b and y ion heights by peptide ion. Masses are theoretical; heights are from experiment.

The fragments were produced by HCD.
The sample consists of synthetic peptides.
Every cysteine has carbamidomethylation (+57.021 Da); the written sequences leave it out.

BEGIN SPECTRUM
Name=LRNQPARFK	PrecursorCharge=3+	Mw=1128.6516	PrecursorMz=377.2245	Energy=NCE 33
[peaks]
> 147.113	26 <y1>
> 192.621	6 <b3^2+>
> 256.651	4 <b4^2+>
> 270.192	35 <b2>
> 294.181	9 <y2>
> 309.690	17 <y5^2+>
> 384.235	48 <b3>
> 418.746	9 <b7^2+>
> 450.282	13 <y3>
> 508.791	9 <y8^2+>
> 512.294	31 <b4>
> 521.319	46 <y4>
> 618.372	100 <y5>
> 680.384	5 <b6>
END SPECTRUM

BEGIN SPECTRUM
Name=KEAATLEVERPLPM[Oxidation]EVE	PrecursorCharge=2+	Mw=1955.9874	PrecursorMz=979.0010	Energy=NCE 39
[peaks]
> 148.060	47 <y1>
> 247.129	29 <y2>
> 258.145	100 <b2>
> 329.182	94 <b3>
> 400.219	47 <b4>
> 486.256	29 <b9^2+>
> 501.267	24 <b5>
> 614.351	24 <b6>
> 620.260	41 <y5>
> 728.871	6 <y12^2+>
> 743.393	18 <b7>
> 842.462	24 <b8>
> 905.474	29 <b16^2+>
> 971.504	12 <b9>
> 986.498	6 <y8>
> 1115.540	6 <y9>
> 1127.605	18 <b10>
> 1214.609	12 <y10>
END SPECTRUM

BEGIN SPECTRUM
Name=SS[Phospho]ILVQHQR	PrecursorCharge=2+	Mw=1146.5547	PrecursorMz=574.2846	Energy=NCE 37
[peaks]
> 175.119	16 <y1>
> 255.038	3 <b2>
> 284.651	2 <y4^2+>
> 303.178	19 <y2>
> 334.185	7 <y5^2+>
> 368.122	2 <b3>
> 390.727	9 <y6^2+>
> 440.236	38 <y3>
> 447.269	2 <y7^2+>
> 481.206	1 <b4>
> 568.295	77 <y4>
> 667.363	100 <y5>
> 780.448	72 <y6>
> 893.532	4 <y7>
END SPECTRUM

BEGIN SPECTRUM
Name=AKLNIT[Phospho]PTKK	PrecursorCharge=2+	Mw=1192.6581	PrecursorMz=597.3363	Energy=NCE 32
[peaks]
> 147.113	49 <y1>
> 200.139	80 <b2>
> 275.208	27 <y2>
> 313.223	35 <b3>
> 376.255	10 <y3>
> 473.308	76 <y4>
> 497.770	11 <y8^2+>
> 540.350	21 <b5>
> 561.818	17 <y9^2+>
> 654.322	13 <y5>
> 767.406	17 <y6>
> 881.449	53 <y7>
> 994.533	100 <y8>
> 1047.560	12 <b9>
END SPECTRUM

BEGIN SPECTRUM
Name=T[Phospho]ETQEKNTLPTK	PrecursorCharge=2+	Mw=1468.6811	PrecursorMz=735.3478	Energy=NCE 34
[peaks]
> 147.113	16 <y1>
> 248.160	16 <y2>
> 345.213	100 <y3>
> 399.157	2 <b6^2+>
> 458.297	6 <y4>
> 529.796	3 <y9^2+>
> 559.345	3 <y5>
> 580.320	13 <y10^2+>
> 644.841	4 <y11^2+>
> 673.388	7 <y6>
> 801.483	8 <y7>
> 930.525	9 <y8>
> 1058.584	8 <y9>
> 1159.632	4 <y10>
END SPECTRUM

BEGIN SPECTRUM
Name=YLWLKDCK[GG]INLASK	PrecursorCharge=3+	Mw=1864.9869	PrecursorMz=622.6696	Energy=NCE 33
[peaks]
> 147.113	15 <y1>
> 234.145	30 <y2>
> 277.155	27 <b2>
> 305.182	24 <y3>
> 418.266	8 <y4>
> 463.234	4 <b3>
> 524.284	5 <y8^2+>
> 532.309	23 <y5>
> 645.393	18 <y6>
> 645.845	63 <y10^2+>
> 702.387	45 <y11^2+>
> 795.427	100 <y12^2+>
> 851.969	11 <y13^2+>
> 887.531	5 <y7>
> 1047.562	12 <y8>
> 1162.589	30 <y9>
> 1290.683	21 <y10>
END SPECTRUM